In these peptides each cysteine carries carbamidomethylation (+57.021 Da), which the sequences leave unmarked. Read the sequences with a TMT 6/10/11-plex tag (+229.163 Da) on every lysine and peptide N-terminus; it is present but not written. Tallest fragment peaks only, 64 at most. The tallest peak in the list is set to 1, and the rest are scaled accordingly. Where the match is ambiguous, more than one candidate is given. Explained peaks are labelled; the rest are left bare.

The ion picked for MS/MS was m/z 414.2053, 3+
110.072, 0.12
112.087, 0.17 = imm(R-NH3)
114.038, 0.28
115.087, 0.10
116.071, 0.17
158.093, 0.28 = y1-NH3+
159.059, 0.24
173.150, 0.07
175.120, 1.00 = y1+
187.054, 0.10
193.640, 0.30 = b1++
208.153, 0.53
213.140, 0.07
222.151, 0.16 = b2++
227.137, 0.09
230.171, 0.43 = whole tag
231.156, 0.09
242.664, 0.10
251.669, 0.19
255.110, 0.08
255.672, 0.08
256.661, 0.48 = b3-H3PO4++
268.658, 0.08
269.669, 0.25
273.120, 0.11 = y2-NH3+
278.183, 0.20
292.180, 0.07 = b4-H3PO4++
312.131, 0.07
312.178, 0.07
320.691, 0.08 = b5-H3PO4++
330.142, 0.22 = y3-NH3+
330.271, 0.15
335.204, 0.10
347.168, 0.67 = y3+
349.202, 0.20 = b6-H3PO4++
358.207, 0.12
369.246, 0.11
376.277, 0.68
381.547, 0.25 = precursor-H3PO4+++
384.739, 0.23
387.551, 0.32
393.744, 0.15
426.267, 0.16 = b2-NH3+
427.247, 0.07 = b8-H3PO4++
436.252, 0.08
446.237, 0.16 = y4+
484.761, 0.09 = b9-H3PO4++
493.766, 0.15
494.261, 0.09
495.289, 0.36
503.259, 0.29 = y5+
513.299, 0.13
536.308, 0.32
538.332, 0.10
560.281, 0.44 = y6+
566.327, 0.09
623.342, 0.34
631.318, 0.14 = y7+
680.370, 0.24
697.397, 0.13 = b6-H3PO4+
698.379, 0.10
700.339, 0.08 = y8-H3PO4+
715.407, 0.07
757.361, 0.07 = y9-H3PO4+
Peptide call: RGS[+79.9663]AGGVGDR (very high)
Chemical formula: C43[13C]4H83N17[15N]O19P; Monoisotopic mass: 1239.5924 Da; Matched intensity: 47%; Bond coverage: 8 of 9; Organism: Mus musculus; Observed mass: 1239.594 Da

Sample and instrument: Sample species: Mus musculus. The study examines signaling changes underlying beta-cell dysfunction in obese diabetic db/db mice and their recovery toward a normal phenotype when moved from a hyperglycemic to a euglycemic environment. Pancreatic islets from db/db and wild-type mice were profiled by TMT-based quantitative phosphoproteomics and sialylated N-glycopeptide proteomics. Sample conditions: strain: C57BL/6J; material: pancreatic islets.